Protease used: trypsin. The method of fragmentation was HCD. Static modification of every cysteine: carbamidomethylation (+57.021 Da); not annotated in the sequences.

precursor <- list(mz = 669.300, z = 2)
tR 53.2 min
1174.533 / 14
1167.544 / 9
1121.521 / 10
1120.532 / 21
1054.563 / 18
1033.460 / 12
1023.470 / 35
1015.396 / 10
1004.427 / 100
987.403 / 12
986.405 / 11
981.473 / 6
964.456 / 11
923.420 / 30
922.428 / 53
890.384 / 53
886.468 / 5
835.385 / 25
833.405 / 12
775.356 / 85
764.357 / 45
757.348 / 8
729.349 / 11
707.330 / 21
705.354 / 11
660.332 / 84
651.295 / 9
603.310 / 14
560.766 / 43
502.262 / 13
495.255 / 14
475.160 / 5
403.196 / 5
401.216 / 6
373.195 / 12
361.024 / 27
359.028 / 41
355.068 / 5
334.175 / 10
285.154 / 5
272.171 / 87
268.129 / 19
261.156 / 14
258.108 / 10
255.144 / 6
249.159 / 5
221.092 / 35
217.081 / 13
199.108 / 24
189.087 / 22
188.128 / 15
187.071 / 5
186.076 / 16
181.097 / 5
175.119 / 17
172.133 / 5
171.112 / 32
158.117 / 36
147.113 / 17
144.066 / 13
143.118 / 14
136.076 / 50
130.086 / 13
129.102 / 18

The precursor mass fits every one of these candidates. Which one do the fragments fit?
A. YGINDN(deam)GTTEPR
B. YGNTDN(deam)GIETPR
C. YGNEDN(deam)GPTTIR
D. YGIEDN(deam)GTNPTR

A
b and y ions with a match: 12 for A, 5 for B, 3 for C and 5 for D.

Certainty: very strong, 99%
Matched peaks:
136.076,imm(Y)
143.118,internal GI-CO
171.112,internal GI
175.119,y(1)+
221.092,b(2)+
255.144,y(2)-NH3+
272.171,y(2)+
285.154,internal GIN
334.175,b(3)+
401.216,y(3)+
502.262,y(4)+
603.310,y(5)+
660.332,y(6)+
757.348,y(7)-H2O+
775.356,y(7)+
890.384,y(8)+
987.403,y(9)-NH3+
1004.427,y(9)+
1174.533,y(11)+